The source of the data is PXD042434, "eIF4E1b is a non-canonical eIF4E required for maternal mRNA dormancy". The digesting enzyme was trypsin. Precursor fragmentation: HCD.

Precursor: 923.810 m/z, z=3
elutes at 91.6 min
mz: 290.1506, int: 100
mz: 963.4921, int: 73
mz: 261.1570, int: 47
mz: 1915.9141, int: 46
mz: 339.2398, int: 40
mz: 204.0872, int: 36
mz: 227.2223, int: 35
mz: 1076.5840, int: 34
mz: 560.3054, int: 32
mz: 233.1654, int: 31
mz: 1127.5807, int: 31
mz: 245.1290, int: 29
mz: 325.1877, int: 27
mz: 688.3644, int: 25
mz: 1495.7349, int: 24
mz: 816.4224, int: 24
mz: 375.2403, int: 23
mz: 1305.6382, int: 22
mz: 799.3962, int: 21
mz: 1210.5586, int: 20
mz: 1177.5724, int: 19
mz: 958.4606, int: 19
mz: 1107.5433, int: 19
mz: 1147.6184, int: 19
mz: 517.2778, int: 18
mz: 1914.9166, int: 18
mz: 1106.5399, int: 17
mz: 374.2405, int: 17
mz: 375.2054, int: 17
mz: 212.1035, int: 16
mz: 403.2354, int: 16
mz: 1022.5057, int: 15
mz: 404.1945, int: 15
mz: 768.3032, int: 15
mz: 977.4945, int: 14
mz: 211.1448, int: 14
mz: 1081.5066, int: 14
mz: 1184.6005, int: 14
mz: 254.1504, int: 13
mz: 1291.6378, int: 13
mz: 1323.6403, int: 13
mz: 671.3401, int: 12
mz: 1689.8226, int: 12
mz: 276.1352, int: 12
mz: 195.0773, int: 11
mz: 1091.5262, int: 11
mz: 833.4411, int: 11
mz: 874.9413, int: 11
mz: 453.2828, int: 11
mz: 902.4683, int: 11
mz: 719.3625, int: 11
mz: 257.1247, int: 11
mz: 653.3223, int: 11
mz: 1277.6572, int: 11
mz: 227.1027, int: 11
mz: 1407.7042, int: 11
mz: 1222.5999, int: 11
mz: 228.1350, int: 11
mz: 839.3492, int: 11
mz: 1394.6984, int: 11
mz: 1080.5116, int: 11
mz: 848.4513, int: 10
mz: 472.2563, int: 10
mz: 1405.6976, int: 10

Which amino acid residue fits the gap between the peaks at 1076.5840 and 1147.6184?
It works out to 71.0344, which fits alanine (A) (residue mass 71.0371).

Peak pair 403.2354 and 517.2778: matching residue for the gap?
Difference 114.0424, in line with asparagine (N) (residue mass 114.0429).

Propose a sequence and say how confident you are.
AAFINPLKPEGPEEEAIFQQGEINK - 99%

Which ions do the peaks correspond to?
261.1570 -> y2, 290.1506 -> b3, 325.1877 -> internal-INP, 339.2398 -> internal-PLK, 374.2405 -> y3, 375.2054 -> internal-FIN, 375.2403 -> a4, 403.2354 -> b4, 404.1945 -> internal-FQQ, 453.2828 -> internal-NPLK, 472.2563 -> internal-FINP, 517.2778 -> b5, 560.3054 -> y5, 671.3401 -> y6-NH3, 688.3644 -> y6, 799.3962 -> y7-NH3, 816.4224 -> y7, 963.4921 -> y8, 1076.5840 -> y9, 1147.6184 -> y10, 1405.6976 -> y12, 1914.9166 -> y17